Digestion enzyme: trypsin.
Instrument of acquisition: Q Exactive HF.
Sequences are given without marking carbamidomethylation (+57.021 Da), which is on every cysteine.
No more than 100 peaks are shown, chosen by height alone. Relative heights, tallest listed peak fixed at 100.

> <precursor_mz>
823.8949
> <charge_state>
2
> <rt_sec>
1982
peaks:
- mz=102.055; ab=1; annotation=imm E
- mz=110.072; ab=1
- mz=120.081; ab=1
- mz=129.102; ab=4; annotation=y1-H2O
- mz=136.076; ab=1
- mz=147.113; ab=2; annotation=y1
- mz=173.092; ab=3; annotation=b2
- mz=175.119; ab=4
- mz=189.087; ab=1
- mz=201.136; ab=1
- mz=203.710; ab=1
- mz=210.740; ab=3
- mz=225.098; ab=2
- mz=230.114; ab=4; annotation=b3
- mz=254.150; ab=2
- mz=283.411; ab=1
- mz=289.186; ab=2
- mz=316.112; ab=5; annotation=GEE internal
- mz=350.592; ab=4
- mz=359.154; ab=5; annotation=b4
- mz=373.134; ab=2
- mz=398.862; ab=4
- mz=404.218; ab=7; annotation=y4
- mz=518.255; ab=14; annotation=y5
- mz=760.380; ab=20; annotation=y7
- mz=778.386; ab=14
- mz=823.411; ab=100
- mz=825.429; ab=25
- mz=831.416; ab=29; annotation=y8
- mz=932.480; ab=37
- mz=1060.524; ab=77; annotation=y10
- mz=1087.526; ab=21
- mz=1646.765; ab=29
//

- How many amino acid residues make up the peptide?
  The peptide is 16 residues long.

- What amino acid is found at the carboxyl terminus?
  K = lysine.

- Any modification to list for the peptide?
  No.

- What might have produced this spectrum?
  TAGEEVTQALENAGEK (0.99)

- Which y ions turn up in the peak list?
  y1, y4, y5, y7, y8 and y10.

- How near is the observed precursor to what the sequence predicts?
  -2.6 ppm, based on a calculated m/z of 823.8970.

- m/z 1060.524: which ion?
  m/z 1060.524 corresponds to y10, i.e. the last 10 residues (TQALENAGEK), charge 1+.